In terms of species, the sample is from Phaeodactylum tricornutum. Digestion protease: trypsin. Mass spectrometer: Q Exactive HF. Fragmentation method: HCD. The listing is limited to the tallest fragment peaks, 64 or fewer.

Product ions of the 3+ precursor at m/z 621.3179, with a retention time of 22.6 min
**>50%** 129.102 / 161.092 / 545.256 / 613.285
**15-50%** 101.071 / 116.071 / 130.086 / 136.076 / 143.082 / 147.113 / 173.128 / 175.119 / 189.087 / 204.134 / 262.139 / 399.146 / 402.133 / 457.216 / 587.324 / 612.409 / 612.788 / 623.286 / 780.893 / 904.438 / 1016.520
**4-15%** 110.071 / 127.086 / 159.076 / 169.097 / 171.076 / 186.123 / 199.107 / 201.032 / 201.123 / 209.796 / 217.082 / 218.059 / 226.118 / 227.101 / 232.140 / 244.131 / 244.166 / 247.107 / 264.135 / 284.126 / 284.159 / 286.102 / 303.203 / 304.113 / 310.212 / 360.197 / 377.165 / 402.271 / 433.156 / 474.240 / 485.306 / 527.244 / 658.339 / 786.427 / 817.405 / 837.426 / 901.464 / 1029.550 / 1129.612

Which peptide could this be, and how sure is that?
* TSISSEEVKDKIPADDK: very high, 99%

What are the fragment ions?
mz,ion
147.11,y1
262.14,y2
377.17,y3
545.26,y5
658.34,y6
786.43,y7
901.46,y8
1029.55,y9
780.89,y14++
837.43,y15++
189.09,b2
129.10,y1-H2O
130.09,y1-NH3
244.13,y2-H2O
527.24,y5-H2O
171.08,b2-H2O
284.16,b3-H2O
161.09,a2
284.13,PAD internal
286.10,SSE-H2O internal
304.11,SSE internal
433.16,SSEE internal
485.31,KDKI internal

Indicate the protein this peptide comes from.
Protein heat shock protein Hsp70 (HSP70A, B7FQ84), residues 553 to 569.